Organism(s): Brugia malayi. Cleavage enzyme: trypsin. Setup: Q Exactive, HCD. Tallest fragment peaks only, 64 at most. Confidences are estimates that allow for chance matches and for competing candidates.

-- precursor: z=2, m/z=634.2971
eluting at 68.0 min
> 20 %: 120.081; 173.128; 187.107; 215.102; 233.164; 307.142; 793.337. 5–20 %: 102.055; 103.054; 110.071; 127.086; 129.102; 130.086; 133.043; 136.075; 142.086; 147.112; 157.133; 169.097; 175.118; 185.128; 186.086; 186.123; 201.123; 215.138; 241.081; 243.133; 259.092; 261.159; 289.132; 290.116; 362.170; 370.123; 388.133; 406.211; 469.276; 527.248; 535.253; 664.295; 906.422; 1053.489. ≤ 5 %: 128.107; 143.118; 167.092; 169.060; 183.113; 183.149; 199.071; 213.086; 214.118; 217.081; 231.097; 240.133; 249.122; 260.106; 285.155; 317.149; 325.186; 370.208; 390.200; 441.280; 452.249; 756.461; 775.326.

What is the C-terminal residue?
K, that is, lysine.

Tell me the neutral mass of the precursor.
1266.580 Da [(m/z − 1.00728) × 2].

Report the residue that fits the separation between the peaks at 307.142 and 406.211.
The match is valine (V): gap 99.069, residue mass 99.068.

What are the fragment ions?
y1 +K = 147.112 | y2 +C(+57.02) = 307.142 | y3 +V = 406.211 | y4 +E = 535.253 | y5 +E = 664.295 | y6 +E = 793.337 | y7 +L = 906.422 | y8 +F = 1053.489 | y8++ = 527.248 | b2 +DV = 215.102 | b3 +F = 362.170 | y1-H2O = 129.102 | y1-NH3 = 130.086 | y2-H2O = 289.132 | y2-NH3 = 290.116 | y6-H2O = 775.326 | a2 = 187.107 | int(LE-CO) = 215.138 | int(EE-CO) = 231.097 | int(FL-CO) = 233.164 | int(EE-H2O) = 241.081 | int(LE) = 243.133 | int(EE) = 259.092 | int(VC(+57.02)) = 260.106 | int(FL) = 261.159 | int(EEE-H2O) = 370.123 | int(EEE) = 388.133 | int(FLE) = 390.200 | immonium E = 102.055 | immonium F = 120.081 | immonium C(cam) = 133.043

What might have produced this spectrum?
DVFLEEEVC(+57.02)K
Estimated probability: 0.99